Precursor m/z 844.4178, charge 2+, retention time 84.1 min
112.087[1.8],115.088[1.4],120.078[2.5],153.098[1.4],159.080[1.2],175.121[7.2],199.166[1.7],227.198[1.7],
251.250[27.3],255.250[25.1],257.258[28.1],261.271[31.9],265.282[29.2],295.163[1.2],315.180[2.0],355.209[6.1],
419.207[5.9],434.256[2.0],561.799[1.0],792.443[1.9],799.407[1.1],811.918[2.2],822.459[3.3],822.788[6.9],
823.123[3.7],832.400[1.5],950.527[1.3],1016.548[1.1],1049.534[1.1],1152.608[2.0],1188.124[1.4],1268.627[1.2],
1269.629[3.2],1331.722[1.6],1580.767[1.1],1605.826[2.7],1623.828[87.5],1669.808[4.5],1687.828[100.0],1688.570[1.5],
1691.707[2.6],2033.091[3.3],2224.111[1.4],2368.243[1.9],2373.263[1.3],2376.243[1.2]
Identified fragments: 175.121 is y1 +R | 419.207 is y3 +PM[Oxidation] | 792.443 is b5 | 1269.629 is b10 | 355.209 is y3-CH4SO | 832.400 is y8-CH4SO | 1687.828 is precursor | 112.087 is immonium R-NH3
Candidate peptides:
  [TMTpro]-GTITDASGFDPM[Oxidation]R 90%
Chemical formula: C65[13C]7H115N17[15N]2O25S; Theoretical neutral mass: 1686.8208 Da; Precursor mass error: +0.2 ppm; Share of listed intensity explained: 30%; Bond coverage: 3 of 12; From protein: Annexin (Anxa11, G3HHA9); Protein positions: 190-202; Organism: Cricetulus griseus

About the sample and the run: The sample is from Cricetulus griseus. Conditions of this sample: run type: fraction series; strain: CHO-K1 GS; material: cells; extract: tryptic peptides, high pH reversed-phase fraction; fraction: fraction 2. Digestion: trypsin. Instrument: timsTOF Pro.